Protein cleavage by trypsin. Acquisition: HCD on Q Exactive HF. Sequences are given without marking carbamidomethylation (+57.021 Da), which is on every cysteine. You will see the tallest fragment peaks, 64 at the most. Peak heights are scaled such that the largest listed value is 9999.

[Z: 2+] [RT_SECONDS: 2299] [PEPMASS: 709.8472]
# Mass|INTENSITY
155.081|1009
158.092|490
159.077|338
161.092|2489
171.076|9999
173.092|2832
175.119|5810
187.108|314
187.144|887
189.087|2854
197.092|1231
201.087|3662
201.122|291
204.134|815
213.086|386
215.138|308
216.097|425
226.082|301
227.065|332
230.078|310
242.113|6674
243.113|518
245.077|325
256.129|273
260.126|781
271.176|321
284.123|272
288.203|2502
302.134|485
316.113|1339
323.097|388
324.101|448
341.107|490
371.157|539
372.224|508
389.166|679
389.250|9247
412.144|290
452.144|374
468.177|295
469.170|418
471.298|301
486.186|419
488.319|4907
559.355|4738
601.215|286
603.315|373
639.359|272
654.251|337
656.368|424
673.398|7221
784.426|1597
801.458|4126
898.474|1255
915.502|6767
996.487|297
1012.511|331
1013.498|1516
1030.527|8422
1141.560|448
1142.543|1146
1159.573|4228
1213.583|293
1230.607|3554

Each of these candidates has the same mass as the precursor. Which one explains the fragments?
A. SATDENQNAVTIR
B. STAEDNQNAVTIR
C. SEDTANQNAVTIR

B: STAEDNQNAVTIR. b and y ions with a match: 11 for A, 14 for B and 8 for C.

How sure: confident, 99%
Annotated peaks:
y1	175.119
y2	288.203
y3	389.250
y4	488.319
y5	559.355
y6	673.398
y7	801.458
y8	915.502
y9	1030.527
y10	1159.573
y11	1230.607
b2	189.087
b3	260.126
b4	389.166
y1-NH3	158.092
y2-NH3	271.176
y3-NH3	372.224
y6-NH3	656.368
y7-NH3	784.426
y8-NH3	898.474
y9-H2O	1012.511
y9-NH3	1013.498
y10-H2O	1141.560
y10-NH3	1142.543
y11-NH3	1213.583
b2-H2O	171.076
b3-H2O	242.113
b4-H2O	371.157
b5-H2O	486.186
b6-NH3	601.215
a2	161.092
TA-H2O internal	155.081
TA internal	173.092
TI-CO internal	187.144
AE internal	201.087
VT internal	201.122
TI internal	215.138
ED-H2O internal	227.065
DN internal	230.078
ED internal	245.077
TAE-H2O internal	284.123
TAE internal	302.134
AED internal	316.113